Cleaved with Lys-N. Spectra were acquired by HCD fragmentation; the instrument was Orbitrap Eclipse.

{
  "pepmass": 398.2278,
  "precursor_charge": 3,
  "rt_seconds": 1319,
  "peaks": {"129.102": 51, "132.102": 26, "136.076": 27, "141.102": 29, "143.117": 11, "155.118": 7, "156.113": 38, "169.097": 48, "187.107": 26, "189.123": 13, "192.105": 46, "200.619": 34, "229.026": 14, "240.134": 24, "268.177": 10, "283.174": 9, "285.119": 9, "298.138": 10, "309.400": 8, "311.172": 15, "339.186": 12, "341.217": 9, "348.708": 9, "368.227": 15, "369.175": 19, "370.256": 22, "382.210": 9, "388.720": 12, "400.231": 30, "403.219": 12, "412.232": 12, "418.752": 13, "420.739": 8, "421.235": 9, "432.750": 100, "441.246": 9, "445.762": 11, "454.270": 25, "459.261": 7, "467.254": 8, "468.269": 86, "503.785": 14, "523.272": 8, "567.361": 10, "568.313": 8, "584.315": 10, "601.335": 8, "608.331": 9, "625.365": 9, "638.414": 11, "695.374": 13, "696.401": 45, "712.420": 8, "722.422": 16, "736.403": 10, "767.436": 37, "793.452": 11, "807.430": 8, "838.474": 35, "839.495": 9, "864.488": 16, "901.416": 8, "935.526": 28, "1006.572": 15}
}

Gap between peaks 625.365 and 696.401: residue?
Gap 71.036: alanine (A), residue mass 71.037.

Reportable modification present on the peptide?
No modifications to list.

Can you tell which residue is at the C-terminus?
Proline, i.e. P.

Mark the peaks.
432.750: b9++, 468.269: b10++, 169.097: y2-H2O+, 696.401: b7+, 935.526: b10+, 187.107: y2+, 240.134: y3-H2O+, 369.175: int(PAEA), 864.488: b9+, 1006.572: b11+, 368.227: int(AKPA), 311.172: y4-H2O+, 503.785: b11++, 388.720: b8-NH3++, 793.452: b8+, 298.138: int(PAE), 382.210: int(PAAAA), 348.708: b7++, 625.365: b6+, 608.331: b6-NH3+, 568.313: y7+, 459.261: b10-H2O++

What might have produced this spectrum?
KAKPAEAPAAAAP
How sure: 0.99
Competing matches: -

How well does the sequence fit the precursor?
Error +0.3 ppm vs. calculated m/z 398.2277.

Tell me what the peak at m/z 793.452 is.
m/z 793.452 corresponds to b8+, i.e. the first 8 residues (KAKPAEAP), charge 1+.

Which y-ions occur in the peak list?
y2 and y7.

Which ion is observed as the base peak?
Identity of m/z 432.750: b9++ - the first 9 residues (KAKPAEAPA), charge 2+.